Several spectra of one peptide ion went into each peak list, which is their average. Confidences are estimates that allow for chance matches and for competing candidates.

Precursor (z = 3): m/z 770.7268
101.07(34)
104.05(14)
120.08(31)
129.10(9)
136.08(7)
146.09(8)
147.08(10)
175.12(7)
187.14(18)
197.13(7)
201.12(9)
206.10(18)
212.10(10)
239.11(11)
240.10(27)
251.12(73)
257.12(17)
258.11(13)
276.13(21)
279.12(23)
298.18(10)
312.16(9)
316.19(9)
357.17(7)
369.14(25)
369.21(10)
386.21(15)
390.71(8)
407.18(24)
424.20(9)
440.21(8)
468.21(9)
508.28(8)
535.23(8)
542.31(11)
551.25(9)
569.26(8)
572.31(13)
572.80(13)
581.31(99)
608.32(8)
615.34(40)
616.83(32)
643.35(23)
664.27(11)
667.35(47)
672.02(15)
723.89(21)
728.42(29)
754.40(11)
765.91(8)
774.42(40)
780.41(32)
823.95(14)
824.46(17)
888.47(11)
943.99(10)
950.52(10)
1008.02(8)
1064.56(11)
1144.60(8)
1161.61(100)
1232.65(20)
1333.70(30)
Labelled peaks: y1 +Q 147.08; y4 +PAA 386.21; y5 +R 542.31; y6 +T 643.35; y7 +H 780.41; y7(2+) 390.71; y9 +GL 950.52; y10 +N 1064.56; y11 +P 1161.61; y11(2+) 581.31; y12 +A 1232.65; y12(2+) 616.83; y13 +T 1333.70; y13(2+) 667.35; y14(2+) +I 723.89; y15(2+) +T 774.42; y16(2+) +V 823.95; y17(2+) +E 888.47; b2 +MF 279.12; b3 +Q 407.18; b4 +Q 535.23; y11-NH3 1144.60; y11-H2O(2+) 572.31; y11-NH3(2+) 572.80; y12-NH3(2+) 608.32; y15-NH3(2+) 765.91; y18-NH3(2+) 943.99; y19-NH3(2+) 1008.02; a2 251.12; internal VT 201.12; internal PN 212.10; internal HT 239.11; internal QE-H2O 240.10; internal QQ 257.12; internal QE 258.11; internal FQ 276.13; internal TIT-H2O 298.18; internal TIT 316.19; internal QEV 357.17; imm. Q 101.07; imm. M 104.05; imm. F 120.08; y16(2+) iso1 824.46
Interpretation: MFQQEVTITAPNGLHTRPAAQ
Reliability: high, 99%
Close rivals: none close
Calculated monoisotopic mass: 2309.1586 Da | Backbone bonds with an ion: 16 of 20 | Protein's organism: Escherichia coli | Order not fixed by the main ion series: M1-F2, G13-L14, P18-A20

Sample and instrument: organism=Escherichia coli. Fragmentation mode: HCD.